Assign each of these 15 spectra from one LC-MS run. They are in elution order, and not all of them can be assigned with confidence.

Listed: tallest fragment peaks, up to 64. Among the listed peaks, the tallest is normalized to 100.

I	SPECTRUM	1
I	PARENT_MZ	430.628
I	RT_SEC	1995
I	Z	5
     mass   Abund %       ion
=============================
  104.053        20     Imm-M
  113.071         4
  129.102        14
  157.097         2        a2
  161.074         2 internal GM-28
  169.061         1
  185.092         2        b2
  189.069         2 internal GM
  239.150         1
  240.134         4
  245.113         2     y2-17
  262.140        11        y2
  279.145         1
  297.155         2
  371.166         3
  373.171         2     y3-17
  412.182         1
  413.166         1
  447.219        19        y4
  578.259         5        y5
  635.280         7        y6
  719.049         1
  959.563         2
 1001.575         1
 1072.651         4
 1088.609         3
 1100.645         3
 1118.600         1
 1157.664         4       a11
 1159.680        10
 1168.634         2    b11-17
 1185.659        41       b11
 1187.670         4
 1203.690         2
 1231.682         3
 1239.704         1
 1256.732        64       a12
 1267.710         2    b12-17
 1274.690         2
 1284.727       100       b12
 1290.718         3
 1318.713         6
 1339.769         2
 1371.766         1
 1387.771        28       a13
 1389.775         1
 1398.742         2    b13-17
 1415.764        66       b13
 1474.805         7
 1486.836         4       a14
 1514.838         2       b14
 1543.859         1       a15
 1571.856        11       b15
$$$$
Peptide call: PSIVGRPRHQGVMVGMGQKD
Certainty: highly likely, 90%
Not ruled out: none
Formula: C90H153N31O26S2
Residues whose order the peaks leave open: P1-S2, I3-G11, G17-Q18, K19-D20

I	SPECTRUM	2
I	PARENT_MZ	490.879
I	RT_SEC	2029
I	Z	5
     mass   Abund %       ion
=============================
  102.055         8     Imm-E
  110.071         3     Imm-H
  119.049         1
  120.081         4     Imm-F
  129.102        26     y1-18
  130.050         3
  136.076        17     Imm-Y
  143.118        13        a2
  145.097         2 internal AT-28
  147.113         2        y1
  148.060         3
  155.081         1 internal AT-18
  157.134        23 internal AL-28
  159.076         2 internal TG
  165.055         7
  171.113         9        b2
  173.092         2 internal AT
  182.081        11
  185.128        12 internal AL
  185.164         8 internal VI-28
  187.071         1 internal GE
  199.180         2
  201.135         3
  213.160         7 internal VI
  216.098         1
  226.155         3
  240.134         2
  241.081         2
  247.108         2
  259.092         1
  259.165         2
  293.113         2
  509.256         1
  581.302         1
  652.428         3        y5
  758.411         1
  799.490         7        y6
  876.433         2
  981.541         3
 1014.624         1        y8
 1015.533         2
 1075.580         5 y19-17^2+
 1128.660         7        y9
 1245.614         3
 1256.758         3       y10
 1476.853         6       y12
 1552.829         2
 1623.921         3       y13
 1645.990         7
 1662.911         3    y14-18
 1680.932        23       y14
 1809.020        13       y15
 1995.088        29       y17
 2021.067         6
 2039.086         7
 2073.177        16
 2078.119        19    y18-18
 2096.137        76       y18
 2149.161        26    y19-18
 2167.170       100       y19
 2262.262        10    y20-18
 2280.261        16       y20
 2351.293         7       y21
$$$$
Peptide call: VALATGEKGFGYKNSKFHRVIK
Certainty: almost certain, 99%
Not ruled out: none
Formula: C113H180N32O29
Source protein: Peptidyl-prolyl cis-trans isomerase B (Ppib, P24369)
Residues whose order the peaks leave open: G6-E7, G11-Y12, S15-K16, H18-I21

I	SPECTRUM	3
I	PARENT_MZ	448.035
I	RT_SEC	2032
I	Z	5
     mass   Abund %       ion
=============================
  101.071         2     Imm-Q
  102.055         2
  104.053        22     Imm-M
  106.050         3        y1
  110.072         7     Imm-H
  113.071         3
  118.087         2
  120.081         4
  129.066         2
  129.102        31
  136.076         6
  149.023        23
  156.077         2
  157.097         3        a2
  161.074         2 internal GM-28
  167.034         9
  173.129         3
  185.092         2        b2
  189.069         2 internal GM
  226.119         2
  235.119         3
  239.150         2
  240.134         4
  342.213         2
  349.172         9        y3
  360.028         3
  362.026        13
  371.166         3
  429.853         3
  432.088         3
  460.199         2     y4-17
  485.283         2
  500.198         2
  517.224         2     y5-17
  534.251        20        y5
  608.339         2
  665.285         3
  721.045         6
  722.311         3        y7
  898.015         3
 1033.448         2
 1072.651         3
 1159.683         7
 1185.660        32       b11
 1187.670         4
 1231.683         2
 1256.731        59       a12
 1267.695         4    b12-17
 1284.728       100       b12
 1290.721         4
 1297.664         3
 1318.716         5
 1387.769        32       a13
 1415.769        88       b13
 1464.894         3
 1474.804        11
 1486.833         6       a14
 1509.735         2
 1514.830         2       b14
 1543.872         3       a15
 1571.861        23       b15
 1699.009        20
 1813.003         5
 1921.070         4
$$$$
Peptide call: PSIVGRPRHQGVMVGMGQKDS
Certainty: highly likely, 90%
Not ruled out: none
Formula: C93H158N32O28S2
Residues whose order the peaks leave open: P1-S2, I3-G11, G17-Q18, K19-D20

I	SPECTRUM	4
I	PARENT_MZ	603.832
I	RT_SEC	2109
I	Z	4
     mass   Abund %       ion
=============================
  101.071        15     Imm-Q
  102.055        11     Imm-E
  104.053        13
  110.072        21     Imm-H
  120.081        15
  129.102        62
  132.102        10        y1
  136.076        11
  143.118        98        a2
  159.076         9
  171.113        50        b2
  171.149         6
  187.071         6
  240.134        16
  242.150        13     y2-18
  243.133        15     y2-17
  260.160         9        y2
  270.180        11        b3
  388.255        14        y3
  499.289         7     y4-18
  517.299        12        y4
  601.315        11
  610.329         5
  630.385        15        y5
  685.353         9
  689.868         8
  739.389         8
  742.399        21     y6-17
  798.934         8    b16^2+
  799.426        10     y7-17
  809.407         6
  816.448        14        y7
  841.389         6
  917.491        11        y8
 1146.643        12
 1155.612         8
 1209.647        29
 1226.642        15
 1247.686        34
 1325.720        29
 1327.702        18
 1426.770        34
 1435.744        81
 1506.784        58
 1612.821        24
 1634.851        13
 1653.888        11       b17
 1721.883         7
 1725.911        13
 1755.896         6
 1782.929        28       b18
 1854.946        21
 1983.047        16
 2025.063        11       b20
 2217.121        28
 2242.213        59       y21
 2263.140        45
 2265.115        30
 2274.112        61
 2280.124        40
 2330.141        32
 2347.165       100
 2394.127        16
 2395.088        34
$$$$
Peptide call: AVVASSHKGKKDSSITGELEKQL
Certainty: highly likely, 90%
Not ruled out: none
Formula: C103H178N30O36
Source protein: Myosin-11 (Myh11, O08638)
Residues whose order the peaks leave open: A1-V2, A4-I15

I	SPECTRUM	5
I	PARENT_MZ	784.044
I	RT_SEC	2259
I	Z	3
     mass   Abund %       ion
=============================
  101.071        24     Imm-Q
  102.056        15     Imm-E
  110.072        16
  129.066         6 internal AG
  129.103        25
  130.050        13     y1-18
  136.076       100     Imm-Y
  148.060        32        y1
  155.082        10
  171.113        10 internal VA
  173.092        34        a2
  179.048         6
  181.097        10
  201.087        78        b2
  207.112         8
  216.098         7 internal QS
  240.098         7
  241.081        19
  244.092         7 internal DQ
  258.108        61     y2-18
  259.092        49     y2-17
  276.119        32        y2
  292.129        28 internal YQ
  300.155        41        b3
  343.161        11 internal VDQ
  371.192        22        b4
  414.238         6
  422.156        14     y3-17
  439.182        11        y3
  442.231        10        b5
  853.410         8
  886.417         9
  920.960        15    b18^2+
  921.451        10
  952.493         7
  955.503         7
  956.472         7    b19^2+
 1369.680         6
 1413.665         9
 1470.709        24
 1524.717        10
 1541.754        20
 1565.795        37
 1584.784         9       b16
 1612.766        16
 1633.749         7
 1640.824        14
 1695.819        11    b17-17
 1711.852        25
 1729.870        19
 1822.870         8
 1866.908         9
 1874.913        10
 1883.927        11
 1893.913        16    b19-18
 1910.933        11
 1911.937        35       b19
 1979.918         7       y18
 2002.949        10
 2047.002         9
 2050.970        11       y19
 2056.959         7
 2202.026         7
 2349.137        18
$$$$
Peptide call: AEVAAGDDKKGIVDQSQQAYQE
Certainty: highly likely, 90%
Not ruled out: none
Formula: C98H156N28O39
Source protein: 14-3-3 protein zeta/delta (Ywhaz, P63101)
Residues whose order the peaks leave open: A1-E2, G6-S16

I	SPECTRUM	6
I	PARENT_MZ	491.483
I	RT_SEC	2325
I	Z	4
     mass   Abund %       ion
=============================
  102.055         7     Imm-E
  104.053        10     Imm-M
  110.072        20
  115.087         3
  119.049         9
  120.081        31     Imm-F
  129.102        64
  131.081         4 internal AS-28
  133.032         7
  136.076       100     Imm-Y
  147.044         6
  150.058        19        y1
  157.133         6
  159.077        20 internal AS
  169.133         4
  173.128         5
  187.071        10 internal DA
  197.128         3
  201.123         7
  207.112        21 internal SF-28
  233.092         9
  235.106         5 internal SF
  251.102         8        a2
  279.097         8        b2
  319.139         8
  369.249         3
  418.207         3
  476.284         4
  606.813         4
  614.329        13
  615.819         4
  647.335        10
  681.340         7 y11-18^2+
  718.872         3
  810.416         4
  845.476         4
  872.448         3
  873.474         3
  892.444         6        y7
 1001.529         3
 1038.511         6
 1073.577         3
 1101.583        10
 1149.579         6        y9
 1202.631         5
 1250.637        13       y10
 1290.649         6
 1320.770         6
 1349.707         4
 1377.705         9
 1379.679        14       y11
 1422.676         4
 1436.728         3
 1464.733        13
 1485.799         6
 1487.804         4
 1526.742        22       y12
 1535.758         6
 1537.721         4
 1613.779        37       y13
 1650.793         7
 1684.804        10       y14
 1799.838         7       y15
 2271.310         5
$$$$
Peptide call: YDASFETKESRKEELM
Certainty: almost certain, 98%
Not ruled out: none
Formula: C84H131N21O31S
Source protein: Destrin (Dstn, Q9R0P5)
Residues whose order the peaks leave open: K8-E9, S10-L15

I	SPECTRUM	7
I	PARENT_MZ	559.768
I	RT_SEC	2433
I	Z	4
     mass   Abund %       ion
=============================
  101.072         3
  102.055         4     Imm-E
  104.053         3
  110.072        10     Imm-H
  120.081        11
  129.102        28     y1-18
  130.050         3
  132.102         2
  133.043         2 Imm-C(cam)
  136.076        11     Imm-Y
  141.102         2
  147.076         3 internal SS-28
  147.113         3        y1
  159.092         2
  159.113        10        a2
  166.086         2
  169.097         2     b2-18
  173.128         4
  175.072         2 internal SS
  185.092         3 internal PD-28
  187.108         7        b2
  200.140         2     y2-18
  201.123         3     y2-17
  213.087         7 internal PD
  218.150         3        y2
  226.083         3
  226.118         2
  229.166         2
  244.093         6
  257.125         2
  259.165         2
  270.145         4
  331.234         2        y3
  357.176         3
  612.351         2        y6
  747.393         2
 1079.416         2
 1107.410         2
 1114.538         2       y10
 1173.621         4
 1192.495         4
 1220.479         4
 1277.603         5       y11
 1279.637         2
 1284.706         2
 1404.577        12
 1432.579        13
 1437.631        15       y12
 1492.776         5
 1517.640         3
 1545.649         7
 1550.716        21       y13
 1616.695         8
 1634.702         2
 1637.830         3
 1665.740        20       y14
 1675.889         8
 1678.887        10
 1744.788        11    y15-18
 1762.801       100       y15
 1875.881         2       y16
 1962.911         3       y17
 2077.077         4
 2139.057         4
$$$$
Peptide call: VSSSLPDIC[Carbamidomethyl]YRC[Carbamidomethyl]GESGHLAK
Certainty: almost certain, 99%
Not ruled out: none
Formula: C93H150N28O32S2
Source protein: CCHC-type zinc finger nucleic acid binding protein (Cnbp, P53996)
Residues whose order the peaks leave open: V1-S2, R11-E14, S15-H17

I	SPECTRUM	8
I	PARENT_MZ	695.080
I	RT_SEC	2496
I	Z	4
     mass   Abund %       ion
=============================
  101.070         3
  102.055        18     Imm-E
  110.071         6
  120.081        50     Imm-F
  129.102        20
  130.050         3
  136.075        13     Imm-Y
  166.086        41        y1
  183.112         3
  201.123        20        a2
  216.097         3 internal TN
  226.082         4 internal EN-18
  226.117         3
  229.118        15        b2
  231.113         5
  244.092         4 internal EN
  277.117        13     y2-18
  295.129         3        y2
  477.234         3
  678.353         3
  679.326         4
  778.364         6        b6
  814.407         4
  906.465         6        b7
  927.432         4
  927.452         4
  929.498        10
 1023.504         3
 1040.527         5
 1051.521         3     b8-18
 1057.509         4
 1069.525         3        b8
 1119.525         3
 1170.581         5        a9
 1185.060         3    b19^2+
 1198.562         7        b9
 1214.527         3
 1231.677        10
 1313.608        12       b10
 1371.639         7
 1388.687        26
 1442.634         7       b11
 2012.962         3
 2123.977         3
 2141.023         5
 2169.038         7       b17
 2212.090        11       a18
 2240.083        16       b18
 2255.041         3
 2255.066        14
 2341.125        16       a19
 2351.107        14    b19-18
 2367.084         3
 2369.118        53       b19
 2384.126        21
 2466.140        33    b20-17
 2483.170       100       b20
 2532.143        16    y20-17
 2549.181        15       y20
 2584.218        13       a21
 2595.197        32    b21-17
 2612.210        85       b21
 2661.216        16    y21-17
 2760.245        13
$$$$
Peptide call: VEEYRTKYEDEINKRTNAENEF
Certainty: almost certain, 99%
Not ruled out: none
Formula: C119H181N33O44
Source protein: Keratin, type II cytoskeletal 1 (Krt1, P04104)
Residues whose order the peaks leave open: V1-E2, E3-T6, I12-N17

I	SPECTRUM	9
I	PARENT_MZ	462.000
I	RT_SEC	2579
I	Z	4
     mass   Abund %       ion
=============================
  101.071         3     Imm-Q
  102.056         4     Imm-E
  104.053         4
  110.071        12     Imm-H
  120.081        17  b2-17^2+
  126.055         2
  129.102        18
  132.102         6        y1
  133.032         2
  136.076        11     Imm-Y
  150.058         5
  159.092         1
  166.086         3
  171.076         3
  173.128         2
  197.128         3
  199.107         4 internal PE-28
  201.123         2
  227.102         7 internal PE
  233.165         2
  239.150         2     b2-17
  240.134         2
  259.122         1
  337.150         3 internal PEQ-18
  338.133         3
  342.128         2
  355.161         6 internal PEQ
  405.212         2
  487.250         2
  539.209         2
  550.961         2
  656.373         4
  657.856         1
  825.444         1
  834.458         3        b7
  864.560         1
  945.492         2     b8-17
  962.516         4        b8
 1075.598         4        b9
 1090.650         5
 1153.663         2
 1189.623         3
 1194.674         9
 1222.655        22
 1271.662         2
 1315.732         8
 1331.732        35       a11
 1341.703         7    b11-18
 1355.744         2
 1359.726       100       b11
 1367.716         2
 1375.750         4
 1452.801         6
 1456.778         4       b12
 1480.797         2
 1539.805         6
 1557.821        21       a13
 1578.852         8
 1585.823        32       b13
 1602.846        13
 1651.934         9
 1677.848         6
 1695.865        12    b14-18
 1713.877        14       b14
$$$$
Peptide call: VRTGTYRQLFHPEQL
Certainty: highly likely, 95%
Not ruled out: none
Formula: C83H129N25O23
Residues whose order the peaks leave open: V1-R7, F10-H11

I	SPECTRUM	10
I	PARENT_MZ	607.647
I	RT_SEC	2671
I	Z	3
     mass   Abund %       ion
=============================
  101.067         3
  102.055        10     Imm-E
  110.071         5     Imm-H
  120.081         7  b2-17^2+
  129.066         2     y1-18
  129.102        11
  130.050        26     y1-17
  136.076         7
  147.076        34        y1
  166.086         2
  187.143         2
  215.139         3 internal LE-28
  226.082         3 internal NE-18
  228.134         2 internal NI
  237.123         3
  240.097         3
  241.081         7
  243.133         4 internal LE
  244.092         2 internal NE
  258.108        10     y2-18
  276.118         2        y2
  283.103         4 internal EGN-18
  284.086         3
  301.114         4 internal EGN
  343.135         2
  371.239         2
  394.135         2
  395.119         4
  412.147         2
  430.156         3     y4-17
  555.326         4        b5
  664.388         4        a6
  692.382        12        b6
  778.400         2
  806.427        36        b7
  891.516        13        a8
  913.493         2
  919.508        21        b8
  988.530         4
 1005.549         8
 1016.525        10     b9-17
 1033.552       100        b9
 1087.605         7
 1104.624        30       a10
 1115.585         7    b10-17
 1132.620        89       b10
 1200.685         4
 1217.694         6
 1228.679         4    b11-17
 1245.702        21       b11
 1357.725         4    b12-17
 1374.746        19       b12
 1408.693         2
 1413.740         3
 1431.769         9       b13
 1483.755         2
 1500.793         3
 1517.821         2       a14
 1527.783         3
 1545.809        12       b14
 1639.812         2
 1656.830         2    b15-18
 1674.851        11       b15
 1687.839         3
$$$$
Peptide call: VRLGEHNINVLEGNEQ
Certainty: almost certain, 99%
Not ruled out: none
Formula: C76H125N25O27
Residues whose order the peaks leave open: V1-E5

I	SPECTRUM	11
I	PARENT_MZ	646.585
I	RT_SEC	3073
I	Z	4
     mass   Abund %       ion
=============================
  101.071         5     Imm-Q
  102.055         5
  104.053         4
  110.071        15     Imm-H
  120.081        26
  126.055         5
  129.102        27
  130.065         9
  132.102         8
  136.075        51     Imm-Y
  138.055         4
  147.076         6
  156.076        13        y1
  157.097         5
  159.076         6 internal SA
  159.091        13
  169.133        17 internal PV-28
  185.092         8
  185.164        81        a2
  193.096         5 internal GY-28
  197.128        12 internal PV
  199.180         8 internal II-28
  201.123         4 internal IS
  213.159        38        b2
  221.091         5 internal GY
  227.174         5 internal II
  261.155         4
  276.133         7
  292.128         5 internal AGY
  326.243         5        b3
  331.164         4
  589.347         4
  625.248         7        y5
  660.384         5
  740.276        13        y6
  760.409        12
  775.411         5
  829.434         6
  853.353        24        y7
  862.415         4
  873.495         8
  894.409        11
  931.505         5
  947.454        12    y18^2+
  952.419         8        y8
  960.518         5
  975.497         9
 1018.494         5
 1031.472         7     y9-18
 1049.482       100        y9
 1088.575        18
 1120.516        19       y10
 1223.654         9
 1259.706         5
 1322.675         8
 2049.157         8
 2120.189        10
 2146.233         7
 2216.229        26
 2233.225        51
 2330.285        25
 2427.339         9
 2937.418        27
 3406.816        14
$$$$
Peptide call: VIILNHPGQISAGYAPVLDC[Carbamidomethyl]HTAH
Certainty: highly likely, 90%
Not ruled out: none
Formula: C115H179N33O33S
Source protein: Elongation factor 1-alpha 1 (Eef1a1, P10126)
Residues whose order the peaks leave open: V1-I2, L4-H6, P7-Y14, C20-A23

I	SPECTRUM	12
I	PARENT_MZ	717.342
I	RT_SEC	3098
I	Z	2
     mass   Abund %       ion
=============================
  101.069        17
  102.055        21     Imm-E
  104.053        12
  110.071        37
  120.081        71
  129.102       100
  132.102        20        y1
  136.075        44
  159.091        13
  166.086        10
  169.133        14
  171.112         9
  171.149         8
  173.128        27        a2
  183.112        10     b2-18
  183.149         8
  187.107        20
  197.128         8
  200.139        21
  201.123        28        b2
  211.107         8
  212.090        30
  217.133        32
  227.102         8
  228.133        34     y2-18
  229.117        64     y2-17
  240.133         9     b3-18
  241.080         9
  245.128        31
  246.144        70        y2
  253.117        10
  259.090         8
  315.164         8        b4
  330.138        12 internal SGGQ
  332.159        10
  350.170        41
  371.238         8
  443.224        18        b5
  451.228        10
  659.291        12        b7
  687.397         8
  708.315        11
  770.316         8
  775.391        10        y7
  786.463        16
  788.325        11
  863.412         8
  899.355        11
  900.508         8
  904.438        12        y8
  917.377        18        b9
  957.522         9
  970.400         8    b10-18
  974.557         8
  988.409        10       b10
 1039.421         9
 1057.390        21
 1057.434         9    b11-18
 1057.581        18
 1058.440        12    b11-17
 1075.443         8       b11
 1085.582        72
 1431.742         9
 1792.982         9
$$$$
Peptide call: LSGGQSEEEASINL
Certainty: more likely than not, 70%
Not ruled out: LSGGQSEEEASLNL (less likely, 30%)
Mass alone cannot separate the I and L versions.

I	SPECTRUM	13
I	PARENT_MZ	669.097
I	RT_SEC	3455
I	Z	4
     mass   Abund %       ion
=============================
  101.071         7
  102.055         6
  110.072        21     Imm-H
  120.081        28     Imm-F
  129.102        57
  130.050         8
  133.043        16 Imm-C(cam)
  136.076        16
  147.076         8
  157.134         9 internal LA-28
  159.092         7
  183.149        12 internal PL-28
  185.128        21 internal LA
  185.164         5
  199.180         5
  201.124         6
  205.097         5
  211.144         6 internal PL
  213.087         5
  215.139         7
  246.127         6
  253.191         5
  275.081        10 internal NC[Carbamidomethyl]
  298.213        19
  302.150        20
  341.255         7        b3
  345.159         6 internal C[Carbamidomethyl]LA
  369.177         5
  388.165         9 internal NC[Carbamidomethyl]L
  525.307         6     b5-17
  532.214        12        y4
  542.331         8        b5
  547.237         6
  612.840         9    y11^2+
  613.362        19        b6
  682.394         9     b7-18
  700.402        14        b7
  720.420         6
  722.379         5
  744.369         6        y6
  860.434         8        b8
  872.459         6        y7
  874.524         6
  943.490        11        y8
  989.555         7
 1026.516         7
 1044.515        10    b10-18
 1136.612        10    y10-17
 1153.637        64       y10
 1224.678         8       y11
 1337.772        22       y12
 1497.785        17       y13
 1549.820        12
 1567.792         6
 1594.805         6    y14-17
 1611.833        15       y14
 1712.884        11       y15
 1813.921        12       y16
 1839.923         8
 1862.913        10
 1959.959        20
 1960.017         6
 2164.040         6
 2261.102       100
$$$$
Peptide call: KIVSNASC[Carbamidomethyl]TTNC[Carbamidomethyl]LAPLAKVIHDNF
Certainty: highly likely, 90%
Not ruled out: none
Formula: C115H189N33O36S2
Residues whose order the peaks leave open: K1-V3, S4-N5, P15-L16, V19-I20, H21-F24

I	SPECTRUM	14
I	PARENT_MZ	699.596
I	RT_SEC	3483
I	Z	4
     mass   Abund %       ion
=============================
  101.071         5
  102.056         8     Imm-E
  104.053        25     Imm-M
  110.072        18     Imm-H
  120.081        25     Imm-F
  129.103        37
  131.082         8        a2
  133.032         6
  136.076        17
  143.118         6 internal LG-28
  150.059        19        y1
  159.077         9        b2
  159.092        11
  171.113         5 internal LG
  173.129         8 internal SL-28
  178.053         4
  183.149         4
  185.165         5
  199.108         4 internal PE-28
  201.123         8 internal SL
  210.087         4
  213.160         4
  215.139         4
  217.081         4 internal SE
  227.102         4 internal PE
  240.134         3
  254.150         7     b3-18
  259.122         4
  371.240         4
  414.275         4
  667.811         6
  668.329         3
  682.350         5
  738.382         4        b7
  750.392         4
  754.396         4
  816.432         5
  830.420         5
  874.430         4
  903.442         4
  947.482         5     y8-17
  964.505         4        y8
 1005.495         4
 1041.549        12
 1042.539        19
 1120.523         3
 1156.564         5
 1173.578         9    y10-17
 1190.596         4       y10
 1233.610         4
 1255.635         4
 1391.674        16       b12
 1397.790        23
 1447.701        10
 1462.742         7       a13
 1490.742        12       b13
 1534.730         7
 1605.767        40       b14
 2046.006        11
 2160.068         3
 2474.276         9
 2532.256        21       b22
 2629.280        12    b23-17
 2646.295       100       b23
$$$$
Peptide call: ASLSELHC[Carbamidomethyl]DKLHVDPENFRLLGNM
Certainty: highly likely, 90%
Not ruled out: none
Formula: C120H191N35O38S2
Residues whose order the peaks leave open: A1-S2, L3-H7, C8-H12, P15-E16, N17-G22

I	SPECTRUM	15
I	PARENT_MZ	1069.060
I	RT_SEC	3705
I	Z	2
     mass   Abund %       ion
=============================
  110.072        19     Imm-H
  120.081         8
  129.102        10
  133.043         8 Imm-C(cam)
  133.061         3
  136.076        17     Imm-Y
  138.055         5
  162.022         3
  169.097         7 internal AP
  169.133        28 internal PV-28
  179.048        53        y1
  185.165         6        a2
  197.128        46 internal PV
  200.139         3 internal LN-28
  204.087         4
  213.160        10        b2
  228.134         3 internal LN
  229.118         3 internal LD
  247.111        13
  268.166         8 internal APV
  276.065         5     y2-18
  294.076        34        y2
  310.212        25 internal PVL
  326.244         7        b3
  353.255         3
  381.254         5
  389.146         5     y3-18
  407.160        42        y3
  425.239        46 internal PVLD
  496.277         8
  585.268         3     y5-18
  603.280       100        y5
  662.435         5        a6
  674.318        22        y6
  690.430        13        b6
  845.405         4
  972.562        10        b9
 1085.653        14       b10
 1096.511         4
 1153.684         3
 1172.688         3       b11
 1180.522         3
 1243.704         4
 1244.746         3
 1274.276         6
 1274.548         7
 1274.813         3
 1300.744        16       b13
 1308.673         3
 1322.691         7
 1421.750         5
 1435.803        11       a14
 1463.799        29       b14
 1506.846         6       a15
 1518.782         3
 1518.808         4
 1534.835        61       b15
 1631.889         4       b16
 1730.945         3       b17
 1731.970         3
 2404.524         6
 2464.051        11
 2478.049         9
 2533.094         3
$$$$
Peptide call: VIILNHPGQISAGYAPVLDC[Carbamidomethyl]
Certainty: almost certain, 99%
Not ruled out: none
Formula: C96H153N25O28S
Source protein: Elongation factor 1-alpha 1 (Eef1a1, P10126)
Residues whose order the peaks leave open: V1-I2, L4-H6, P7-Q9, A12-G13

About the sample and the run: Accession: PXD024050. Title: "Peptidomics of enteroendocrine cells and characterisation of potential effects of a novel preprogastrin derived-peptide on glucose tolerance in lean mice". Species of origin: Mus musculus. Peptidomics of mouse enteroendocrine cells (FACS-purified NeuroD1/YFP-positive cells), gastrointestinal tissue and primary intestinal culture supernatants to identify novel gut-derived peptides. Designs include regional comparison along the gut, basal versus forskolin/IBMX/glucose-stimulated secretion, and lean versus high fat diet-fed mice. Selected candidate peptides were then tested in vivo for effects on glucose tolerance. No protease was used to prepare these peptides. Measured on Q Exactive.